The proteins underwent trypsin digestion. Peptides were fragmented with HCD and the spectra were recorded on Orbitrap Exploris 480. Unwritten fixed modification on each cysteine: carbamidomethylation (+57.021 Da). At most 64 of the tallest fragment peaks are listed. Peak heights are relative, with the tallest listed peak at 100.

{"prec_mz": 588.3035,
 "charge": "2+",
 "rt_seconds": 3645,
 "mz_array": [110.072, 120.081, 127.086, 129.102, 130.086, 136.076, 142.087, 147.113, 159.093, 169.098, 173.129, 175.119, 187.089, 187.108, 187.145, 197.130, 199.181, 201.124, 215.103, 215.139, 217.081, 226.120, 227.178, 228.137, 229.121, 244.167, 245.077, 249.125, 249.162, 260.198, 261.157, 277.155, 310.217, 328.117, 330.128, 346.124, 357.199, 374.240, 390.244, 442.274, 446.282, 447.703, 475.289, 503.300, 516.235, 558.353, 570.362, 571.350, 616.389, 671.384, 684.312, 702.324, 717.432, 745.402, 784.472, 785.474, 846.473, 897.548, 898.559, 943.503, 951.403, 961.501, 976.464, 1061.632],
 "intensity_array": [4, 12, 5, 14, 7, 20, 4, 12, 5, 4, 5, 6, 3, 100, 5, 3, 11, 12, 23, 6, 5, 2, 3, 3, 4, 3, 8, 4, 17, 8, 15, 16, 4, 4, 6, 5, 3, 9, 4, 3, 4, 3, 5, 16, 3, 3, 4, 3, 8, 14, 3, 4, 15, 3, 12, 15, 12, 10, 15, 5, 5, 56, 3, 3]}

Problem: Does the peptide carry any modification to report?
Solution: No, none.

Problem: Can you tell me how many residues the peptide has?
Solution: A total of 10 residues.

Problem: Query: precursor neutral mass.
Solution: From (m/z − 1.00728) × 2 we get 1174.592 Da.

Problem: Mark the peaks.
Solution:
  147.113 y1
  260.198 y2
  446.282 y3
  503.300 y4
  616.389 y5
  717.432 y6
  846.473 y7
  961.501 y8
  215.103 b2
  330.128 b3
  129.102 y1-H2O
  130.086 y1-NH3
  187.108 a2
  187.145 internal-TI-CO
  197.130 internal-TI-H2O
  215.139 internal-TI
  217.081 internal-DE-CO
  245.077 internal-DE
  328.117 internal-DET-H2O
  346.124 internal-DET
  159.093 Imm-W

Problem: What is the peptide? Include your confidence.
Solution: DVDETIGWIK (0.99)

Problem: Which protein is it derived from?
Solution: Spectrin alpha chain, non-erythrocytic 1 (Sptan1, P16546), residues 263 to 272.

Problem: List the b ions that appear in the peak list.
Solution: b2 and b3.

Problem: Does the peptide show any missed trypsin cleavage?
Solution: Count: 0.

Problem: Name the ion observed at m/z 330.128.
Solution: m/z 330.128 = b3; the first 3 residues (DVD), charge 1+.